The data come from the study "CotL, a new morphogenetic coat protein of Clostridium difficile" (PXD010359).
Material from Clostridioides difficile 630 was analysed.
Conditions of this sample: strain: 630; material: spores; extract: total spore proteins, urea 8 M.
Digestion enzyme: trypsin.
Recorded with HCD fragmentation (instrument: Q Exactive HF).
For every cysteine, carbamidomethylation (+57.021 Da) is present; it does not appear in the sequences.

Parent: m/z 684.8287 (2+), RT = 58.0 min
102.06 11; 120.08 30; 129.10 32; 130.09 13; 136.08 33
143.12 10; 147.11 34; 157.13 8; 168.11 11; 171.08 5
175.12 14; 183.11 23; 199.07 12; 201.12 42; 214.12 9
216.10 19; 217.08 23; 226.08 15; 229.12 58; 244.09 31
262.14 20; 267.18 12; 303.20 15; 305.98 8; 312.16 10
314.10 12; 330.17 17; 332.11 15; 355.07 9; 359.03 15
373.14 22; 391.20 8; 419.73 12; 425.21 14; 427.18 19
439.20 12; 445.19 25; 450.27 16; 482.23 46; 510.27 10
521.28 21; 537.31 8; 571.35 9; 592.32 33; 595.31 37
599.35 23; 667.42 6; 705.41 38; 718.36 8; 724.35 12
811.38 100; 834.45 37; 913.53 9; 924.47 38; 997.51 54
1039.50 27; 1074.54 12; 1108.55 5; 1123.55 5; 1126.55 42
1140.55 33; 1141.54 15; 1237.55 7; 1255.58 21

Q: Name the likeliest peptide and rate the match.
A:
#1 LDTDISELGYDK, 99%

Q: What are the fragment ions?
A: 102.06 is immonium E | 129.10 is y1-H2O | 130.09 is y1-NH3 | 136.08 is immonium Y | 147.11 is y1 | 199.07 is DT-H2O internal | 201.12 is a2 | 217.08 is DT internal | 229.12 is b2 | 262.14 is y2 | 312.16 is b3-H2O | 314.10 is DTD-H2O internal | 330.17 is b3 | 332.11 is DTD internal | 425.21 is y3 | 427.18 is b4-H2O | 445.19 is b4 | 482.23 is y4 | 595.31 is y5 | 724.35 is y6 | 811.38 is y7 | 924.47 is y8 | 1039.50 is y9 | 1140.55 is y10 | 1237.55 is y11-H2O | 1255.58 is y11
Probably mixed in: NEEYELAAQFR (2+), giving 175.12 is y1 | 244.09 is b2 | 373.14 is b3 | 521.28 is y4 | 592.32 is y5 | 705.41 is y6 | 834.45 is y7 | 997.51 is y8 | 1126.55 is y9